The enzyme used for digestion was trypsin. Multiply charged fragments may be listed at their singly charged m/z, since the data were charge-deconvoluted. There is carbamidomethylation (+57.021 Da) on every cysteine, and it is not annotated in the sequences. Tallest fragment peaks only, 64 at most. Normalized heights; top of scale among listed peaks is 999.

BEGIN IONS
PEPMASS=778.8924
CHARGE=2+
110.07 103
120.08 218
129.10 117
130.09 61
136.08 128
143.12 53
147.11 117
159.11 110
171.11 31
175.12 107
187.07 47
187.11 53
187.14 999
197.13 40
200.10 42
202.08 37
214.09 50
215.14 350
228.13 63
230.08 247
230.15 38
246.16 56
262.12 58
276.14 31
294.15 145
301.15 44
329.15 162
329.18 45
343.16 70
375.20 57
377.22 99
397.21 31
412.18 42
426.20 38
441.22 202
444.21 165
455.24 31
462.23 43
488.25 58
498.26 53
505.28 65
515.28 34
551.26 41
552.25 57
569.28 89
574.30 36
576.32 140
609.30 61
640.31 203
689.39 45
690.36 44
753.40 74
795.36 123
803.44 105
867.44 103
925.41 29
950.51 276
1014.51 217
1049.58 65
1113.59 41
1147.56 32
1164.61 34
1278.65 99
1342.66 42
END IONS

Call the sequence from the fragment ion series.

A precursor at m/z 778.8924 with charge 2+ means a neutral mass of 1555.770 Da.

y ladder, starting at 19.018 for water plus a proton, read from the C-terminus:
y1 147.11: +128.09 = K
y2 294.15: +147.04 = M(+15.99)
y3 441.22: +147.07 = F
y4 569.28: +128.06 = Q
y5 640.31: +71.03 = A
y6 753.40: +113.09 = L/I
y7 867.44: +114.04 = N
y8 1014.51: +147.07 = F
y9 1113.59: +99.08 = V
Delta (MH+ - last y): 443.19 = a stretch that the mass alone does not identify

Series: b; read from: N-terminus; start: a proton (1.007):
b2 215.14: +214.13 = a gap consistent with L/I + T
b3 329.18: +114.04 = N
b4 444.21: +115.03 = D

Result: [214.13]NDVFNLAQFM[+15.9949]K, incomplete where a mass is shown. Read L as L or I.

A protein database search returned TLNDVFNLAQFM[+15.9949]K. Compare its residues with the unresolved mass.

The gap of 214.13 is TL, calculated 214.132.
Its calculated mass is 1555.770 Da, and the precursor gives 1555.770.

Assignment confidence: high, 99%
Fragment annotation: imm(F) at 120.08; y1-H2O at 129.10; y1-NH3 at 130.09; y1 at 147.11; a2 at 187.14; b2-H2O at 197.13; internal AQ at 200.10; internal ND-CO at 202.08; b2 at 215.14; internal LN at 228.13; internal ND at 230.08; y2-CH4SO at 230.15; internal FN at 262.12; y2-H2O at 276.14; y2 at 294.15; internal NDV at 329.15; b3 at 329.18; internal LND at 343.16; internal FNL at 375.20; y3-CH4SO at 377.22; b4-H2O at 426.20; y3 at 441.22; b4 at 444.21; y4-CH4SO at 505.28; y4-H2O at 551.26; y4-NH3 at 552.25; y4 at 569.28; y5-CH4SO at 576.32; y5 at 640.31; y6-CH4SO at 689.39; y6 at 753.40; y7-CH4SO at 803.44; y7 at 867.44; y8-CH4SO at 950.51; y8 at 1014.51; y9-CH4SO at 1049.58; y9 at 1113.59; y10-CH4SO at 1164.61; y11-CH4SO at 1278.65